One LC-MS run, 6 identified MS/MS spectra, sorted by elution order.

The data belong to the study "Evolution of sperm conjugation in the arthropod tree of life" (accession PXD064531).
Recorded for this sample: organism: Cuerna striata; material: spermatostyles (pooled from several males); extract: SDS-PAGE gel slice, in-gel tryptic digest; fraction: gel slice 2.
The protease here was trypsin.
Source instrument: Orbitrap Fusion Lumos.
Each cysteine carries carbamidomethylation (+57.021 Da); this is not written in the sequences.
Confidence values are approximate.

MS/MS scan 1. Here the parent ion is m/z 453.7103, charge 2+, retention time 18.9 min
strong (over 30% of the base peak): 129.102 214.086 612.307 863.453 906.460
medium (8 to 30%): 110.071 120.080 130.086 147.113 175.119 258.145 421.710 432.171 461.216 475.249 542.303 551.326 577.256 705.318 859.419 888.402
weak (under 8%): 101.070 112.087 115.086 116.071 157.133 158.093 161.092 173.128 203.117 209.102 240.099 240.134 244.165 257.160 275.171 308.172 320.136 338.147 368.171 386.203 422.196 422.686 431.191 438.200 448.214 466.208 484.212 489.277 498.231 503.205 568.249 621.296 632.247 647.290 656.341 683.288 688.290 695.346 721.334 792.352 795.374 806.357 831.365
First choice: FM[Oxidation]HAEQK
Reliability: 99%
Peak annotations: 101.070 = imm(Q), 110.071 = imm(H), 120.080 = imm(F), 129.102 = y(1)-H2O, 130.086 = y(1)-NH3, 147.113 = y(1), 257.160 = y(2)-H2O, 258.145 = y(2)-NH3, 275.171 = y(2), 320.136 = int(HAE-H2O), 338.147 = int(HAE), 368.171 = b(3)-CH4SO, 386.203 = y(3)-H2O, 421.710 = p-CH4SO++, 432.171 = b(3), 475.249 = y(4), 503.205 = b(4), 568.249 = b(5)-CH4SO, 612.307 = y(5), 632.247 = b(5), 695.346 = y(6)-CH4SO

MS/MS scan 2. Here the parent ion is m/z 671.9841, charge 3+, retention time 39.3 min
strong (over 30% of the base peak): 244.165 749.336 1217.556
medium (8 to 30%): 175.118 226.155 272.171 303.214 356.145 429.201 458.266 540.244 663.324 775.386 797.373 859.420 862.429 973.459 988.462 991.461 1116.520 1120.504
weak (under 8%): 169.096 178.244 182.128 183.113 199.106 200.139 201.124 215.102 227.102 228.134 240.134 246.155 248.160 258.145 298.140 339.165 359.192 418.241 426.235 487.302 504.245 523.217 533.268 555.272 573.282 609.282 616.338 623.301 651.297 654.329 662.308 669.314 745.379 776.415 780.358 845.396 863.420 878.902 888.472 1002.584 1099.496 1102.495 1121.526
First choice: [Acetyl]-SKPAENQPEELSEDDKR
Reliability: 99%
Peak annotations: 169.096 = b(3)-H2O++, 175.118 = y(1), 183.113 = int(LS-H2O), 199.106 = int(PE-CO), 201.124 = int(LS), 226.155 = int(KP), 227.102 = int(PE), 240.134 = b(2)-H2O, 258.145 = b(2), 298.140 = int(PAE), 303.214 = y(2), 356.145 = int(PEE), 418.241 = y(3), 426.235 = b(4), 533.268 = y(4), 540.244 = int(PAENQ), 555.272 = b(5), 609.282 = y(10)++, 662.308 = y(5), 669.314 = b(6), 749.336 = y(6), 780.358 = b(7)-NH3, 797.373 = b(7), 845.396 = y(7)-NH3, 862.429 = y(7), 878.902 = y(15)++, 973.459 = y(8)-H2O, 991.461 = y(8), 1102.495 = y(9)-H2O, 1120.504 = y(9), 1217.556 = y(10)
Probable second peptide in the scan: QVQENEEQLAR, charge 2, m/z 672.33; its peaks: 228.134 = b(2), 246.155 = y(2), 616.338 = y(5), 745.379 = y(6), 859.420 = y(7), 988.462 = y(8), 1116.520 = y(9)

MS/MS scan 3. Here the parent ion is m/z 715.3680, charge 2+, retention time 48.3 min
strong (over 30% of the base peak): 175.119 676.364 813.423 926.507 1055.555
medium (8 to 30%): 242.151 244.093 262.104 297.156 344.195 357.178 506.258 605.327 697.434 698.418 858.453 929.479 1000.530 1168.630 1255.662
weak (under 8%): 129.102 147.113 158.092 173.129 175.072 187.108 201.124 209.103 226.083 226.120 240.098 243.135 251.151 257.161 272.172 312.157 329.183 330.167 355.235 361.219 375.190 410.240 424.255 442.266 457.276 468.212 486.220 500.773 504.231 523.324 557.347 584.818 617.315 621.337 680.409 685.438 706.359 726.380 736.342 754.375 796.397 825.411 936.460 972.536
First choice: SSSLELHAVTTER
Reliability: 99%
Peak annotations: 158.092 = y(1)-NH3, 173.129 = int(SL-CO), 175.072 = b(2), 175.119 = y(1), 201.124 = int(SL), 209.103 = int(HA), 243.135 = int(LE), 244.093 = b(3)-H2O, 251.151 = int(LH), 262.104 = b(3), 312.157 = int(SLE-H2O), 330.167 = int(SLE), 357.178 = b(4)-H2O, 375.190 = b(4), 486.220 = b(5)-H2O, 504.231 = b(5), 506.258 = y(4), 584.818 = y(10)++, 605.327 = y(5), 617.315 = b(6), 676.364 = y(6), 706.359 = p-H2O++, 726.380 = a(7), 754.375 = b(7), 796.397 = y(7)-NH3, 813.423 = y(7), 825.411 = b(8), 926.507 = y(8), 1055.555 = y(9), 1168.630 = y(10), 1255.662 = y(11)

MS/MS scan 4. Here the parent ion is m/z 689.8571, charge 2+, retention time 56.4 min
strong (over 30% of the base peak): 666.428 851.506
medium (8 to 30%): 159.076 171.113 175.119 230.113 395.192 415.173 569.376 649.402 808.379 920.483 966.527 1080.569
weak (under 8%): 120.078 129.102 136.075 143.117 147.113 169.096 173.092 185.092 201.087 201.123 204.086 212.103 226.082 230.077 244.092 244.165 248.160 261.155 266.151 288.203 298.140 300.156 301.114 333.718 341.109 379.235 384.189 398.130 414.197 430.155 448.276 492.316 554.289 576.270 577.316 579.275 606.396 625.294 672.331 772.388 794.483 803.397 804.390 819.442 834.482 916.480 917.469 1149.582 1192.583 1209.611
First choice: SAATQTELESITK
Reliability: 90%
Peak annotations: 129.102 = y(1)-H2O, 147.113 = y(1), 159.076 = b(2), 212.103 = b(3)-H2O, 230.113 = b(3), 248.160 = y(2), 448.276 = y(4), 577.316 = y(5), 819.442 = y(7), 920.483 = y(8), 1149.582 = y(10)
Probable second peptide in the scan: VAENDGQPPALIR, charge 2, m/z 690.37; its peaks: 171.113 = b(2), 175.119 = y(1), 288.203 = y(2), 300.156 = b(3), 414.197 = b(4), 569.376 = y(5), 666.428 = y(6), 794.483 = y(7), 851.506 = y(8), 1209.611 = y(11)

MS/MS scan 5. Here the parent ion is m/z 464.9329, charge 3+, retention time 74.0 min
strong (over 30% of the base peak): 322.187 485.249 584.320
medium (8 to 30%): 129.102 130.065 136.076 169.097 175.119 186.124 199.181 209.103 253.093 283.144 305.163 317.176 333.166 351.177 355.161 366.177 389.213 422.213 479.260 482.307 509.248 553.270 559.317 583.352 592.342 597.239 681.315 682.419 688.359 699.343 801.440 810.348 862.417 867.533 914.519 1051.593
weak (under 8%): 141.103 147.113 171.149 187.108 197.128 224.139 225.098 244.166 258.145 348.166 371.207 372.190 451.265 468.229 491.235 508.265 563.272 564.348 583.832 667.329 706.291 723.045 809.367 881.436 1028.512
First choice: LIDHLLEGLNQK
Reliability: 99%
Peak annotations: 129.102 = y(1)-H2O, 147.113 = y(1), 199.181 = a(2), 258.145 = y(2)-NH3, 372.190 = y(3)-NH3, 389.213 = y(3), 451.265 = a(4), 479.260 = b(4), 559.317 = y(5), 564.348 = a(5), 592.342 = b(5), 688.359 = y(6), 801.440 = y(7), 914.519 = y(8), 1051.593 = y(9)
Probable second peptide in the scan: NVHASWDVYFR, charge 3, m/z 465.23; its peaks: 175.119 = y(1), 322.187 = y(2), 351.177 = b(3), 422.213 = b(4), 485.249 = y(3), 509.248 = b(5), 584.320 = y(4), 699.343 = y(5), 810.348 = b(7)

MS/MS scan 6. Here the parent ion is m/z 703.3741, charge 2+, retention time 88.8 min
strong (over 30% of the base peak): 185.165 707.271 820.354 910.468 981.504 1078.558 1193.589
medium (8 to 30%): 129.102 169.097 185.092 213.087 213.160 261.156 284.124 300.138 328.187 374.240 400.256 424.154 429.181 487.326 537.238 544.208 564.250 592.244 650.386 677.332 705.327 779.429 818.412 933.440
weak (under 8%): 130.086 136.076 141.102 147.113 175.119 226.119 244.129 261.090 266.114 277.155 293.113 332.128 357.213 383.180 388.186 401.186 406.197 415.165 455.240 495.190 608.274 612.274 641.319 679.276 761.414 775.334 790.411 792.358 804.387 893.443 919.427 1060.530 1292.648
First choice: IVDPAMEYLLNK
Reliability: 99%
Peak annotations: 129.102 = y(1)-H2O, 130.086 = y(1)-NH3, 136.076 = imm(Y), 141.102 = int(PA-CO), 147.113 = y(1), 169.097 = int(PA), 185.092 = int(DP-CO), 185.165 = a(2), 213.087 = int(DP), 213.160 = b(2), 244.129 = y(2)-NH3, 261.090 = int(ME), 261.156 = y(2), 277.155 = int(YL), 284.124 = int(DPA), 293.113 = int(EY), 300.138 = int(PAM), 328.187 = b(3), 332.128 = int(AME), 357.213 = y(3)-NH3, 374.240 = y(3), 388.186 = int(EYL-H2O), 406.197 = int(EYL), 415.165 = int(DPAM), 424.154 = int(MEY), 429.181 = int(PAME), 487.326 = y(4), 495.190 = int(AMEY), 537.238 = int(MEYL), 592.244 = int(PAMEY), 650.386 = y(5), 705.327 = int(PAMEYL), 761.414 = y(6)-H2O, 779.429 = y(6), 893.443 = y(7)-NH3, 910.468 = y(7), 919.427 = b(8), 981.504 = y(8), 1078.558 = y(9), 1193.589 = y(10), 1292.648 = y(11)